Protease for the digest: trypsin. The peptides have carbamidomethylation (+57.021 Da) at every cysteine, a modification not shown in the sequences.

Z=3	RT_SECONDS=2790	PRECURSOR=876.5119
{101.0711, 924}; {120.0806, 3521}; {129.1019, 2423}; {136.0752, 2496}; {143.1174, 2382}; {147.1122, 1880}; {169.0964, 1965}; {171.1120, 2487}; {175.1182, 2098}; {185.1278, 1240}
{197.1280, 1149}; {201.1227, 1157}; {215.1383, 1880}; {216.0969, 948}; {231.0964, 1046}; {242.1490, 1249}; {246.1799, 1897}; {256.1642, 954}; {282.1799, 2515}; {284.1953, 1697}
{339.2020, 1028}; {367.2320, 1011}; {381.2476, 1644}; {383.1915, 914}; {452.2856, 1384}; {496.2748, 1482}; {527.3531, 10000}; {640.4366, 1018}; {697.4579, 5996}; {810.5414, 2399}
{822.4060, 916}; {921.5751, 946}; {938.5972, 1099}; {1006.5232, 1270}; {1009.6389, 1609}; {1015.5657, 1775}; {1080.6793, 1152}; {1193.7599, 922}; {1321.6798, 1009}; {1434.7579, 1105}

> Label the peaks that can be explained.
101.0711 Imm-Q; 129.1019 y1-H2O; 143.1174 a2; 147.1122 y1; 169.0964 internal-PA; 171.1120 b2; 185.1278 internal-AI; 197.1280 internal-IT-H2O; 215.1383 internal-IT; 231.0964 internal-TE; 242.1490 internal-QL; 246.1799 y2; 256.1642 internal-LAA; 282.1799 internal-IPA; 284.1953 b3; 339.2020 internal-GIPA; 367.2320 b4-H2O; 381.2476 internal-LGIP; 496.2748 b5-H2O; 527.3531 y5; 640.4366 y6; 697.4579 y7; 810.5414 y8; 921.5751 y9-NH3; 938.5972 y9; 1009.6389 y10; 1080.6793 y11; 1193.7599 y12; 1321.6798 b14; 1434.7579 b15

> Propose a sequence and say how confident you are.
GIITEVGGPTSHTAILAAQLGIPAIVK
Match confidence: 99%

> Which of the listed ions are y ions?
y1, y2, y5, y6, y7, y8, y9, y10, y11 and y12.